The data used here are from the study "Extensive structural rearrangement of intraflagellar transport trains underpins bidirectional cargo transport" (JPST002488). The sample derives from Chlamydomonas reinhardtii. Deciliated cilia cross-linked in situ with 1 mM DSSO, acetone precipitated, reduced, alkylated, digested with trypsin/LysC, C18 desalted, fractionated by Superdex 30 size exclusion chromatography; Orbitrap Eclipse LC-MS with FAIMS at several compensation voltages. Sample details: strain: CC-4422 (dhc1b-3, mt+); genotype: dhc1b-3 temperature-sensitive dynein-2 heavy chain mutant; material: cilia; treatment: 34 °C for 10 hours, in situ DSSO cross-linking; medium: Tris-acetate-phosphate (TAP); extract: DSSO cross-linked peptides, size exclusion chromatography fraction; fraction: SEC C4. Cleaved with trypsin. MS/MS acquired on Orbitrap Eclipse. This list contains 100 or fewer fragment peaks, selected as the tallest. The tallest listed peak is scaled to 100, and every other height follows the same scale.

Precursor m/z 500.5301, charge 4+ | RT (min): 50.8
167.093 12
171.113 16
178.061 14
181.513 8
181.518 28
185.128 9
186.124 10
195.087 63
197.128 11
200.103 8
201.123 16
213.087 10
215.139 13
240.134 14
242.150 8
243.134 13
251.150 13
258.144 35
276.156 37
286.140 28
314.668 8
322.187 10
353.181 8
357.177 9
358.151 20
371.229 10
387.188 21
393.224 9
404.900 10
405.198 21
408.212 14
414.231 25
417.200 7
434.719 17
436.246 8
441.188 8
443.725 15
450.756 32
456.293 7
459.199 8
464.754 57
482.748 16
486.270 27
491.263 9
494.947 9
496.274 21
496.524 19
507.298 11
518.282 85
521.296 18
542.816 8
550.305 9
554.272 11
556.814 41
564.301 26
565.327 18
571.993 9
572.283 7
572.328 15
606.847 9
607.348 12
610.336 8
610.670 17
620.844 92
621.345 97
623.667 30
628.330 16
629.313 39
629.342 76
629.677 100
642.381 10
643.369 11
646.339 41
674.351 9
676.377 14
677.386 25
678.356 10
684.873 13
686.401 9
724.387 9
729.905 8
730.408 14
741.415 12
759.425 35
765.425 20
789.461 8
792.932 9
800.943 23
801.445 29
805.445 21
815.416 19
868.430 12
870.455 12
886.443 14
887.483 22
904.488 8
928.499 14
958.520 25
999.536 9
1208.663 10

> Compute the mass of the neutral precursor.
1998.091 Da, found by subtracting 1.00728 from the m/z and multiplying the difference by 4.

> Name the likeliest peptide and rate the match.
LGDLAAHLHLAQLQLEEK (confidence 99%)

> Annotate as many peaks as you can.
y17^3+ isotope (629.677), b12^2+ isotope (621.345), b12^2+ (620.844), y4 (518.282), y17^3+ (629.342), b9^2+ (464.754), y5 (646.339), b11^2+ (556.814), y5-NH3 (629.313), y2 (276.156), y6 (759.425), a3 (258.144), y14^2+ isotope (801.445), b3 (286.140), b12^3+ (414.231), y8 (958.520), b13^2+ (677.386), y14^2+ (800.943), y7 (887.483), y3 (405.198), y3-H2O (387.188), precursor-NH3^4+ (496.274), y13^2+ (765.425), precursor-NH3^4+ isotope (496.524), b10^2+ (521.296), y16^3+ isotope (610.670), y5-H2O (628.330), b2 (171.113), y15^3+ isotope (572.328), b9 (928.499), y12^2+ isotope (730.408), internal HL (251.150), internal LE-CO (215.139), internal LE (243.134), b14^2+ (741.415), y7-NH3 (870.455), internal AHL (322.187), b7 (678.356), y10 (1208.663), y15^3+ (571.993), internal LA (185.128), internal GDLA (357.177), internal LAAH (393.224), y5-H2O^2+ (314.668), y12^2+ (729.905), y16^3+ (610.336), internal QL (242.150), internal AQ (200.103)

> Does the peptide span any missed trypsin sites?
None were missed.

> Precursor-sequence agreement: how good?
+0.7 ppm, based on a calculated m/z of 500.5297.